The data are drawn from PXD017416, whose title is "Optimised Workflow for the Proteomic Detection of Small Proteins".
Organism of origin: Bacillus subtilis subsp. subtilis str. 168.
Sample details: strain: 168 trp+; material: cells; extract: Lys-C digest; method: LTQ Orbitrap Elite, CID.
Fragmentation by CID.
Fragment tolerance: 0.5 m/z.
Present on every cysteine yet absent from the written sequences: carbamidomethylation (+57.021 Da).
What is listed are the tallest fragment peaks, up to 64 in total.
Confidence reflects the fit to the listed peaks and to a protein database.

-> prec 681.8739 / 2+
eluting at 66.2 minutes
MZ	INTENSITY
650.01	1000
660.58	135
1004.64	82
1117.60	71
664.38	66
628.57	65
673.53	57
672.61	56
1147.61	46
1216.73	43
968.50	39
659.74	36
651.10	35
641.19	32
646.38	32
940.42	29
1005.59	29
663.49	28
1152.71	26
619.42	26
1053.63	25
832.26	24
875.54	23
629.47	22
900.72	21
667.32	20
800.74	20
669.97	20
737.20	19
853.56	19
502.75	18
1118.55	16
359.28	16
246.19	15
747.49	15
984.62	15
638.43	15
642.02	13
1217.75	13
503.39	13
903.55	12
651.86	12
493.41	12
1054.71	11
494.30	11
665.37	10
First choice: (carb)-IM(ox)RSVTQEIVK 85%
Molecular formula: C57H103N17O19S | Calculated mass: 1361.7337 Da | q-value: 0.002 | Protein: Malate dehydrogenase (mdh, P49814) | Measured neutral mass: 1361.733 Da | Stretches of unproven order: I1-V5
Identified fragments: b5 (646.38) | b6 (747.49) | b7 (875.54) | b8 (1004.64) | b9 (1117.60) | b10 (1216.73) | b8 isotope (1005.59) | b9 isotope (1118.55) | b10 isotope (1217.75)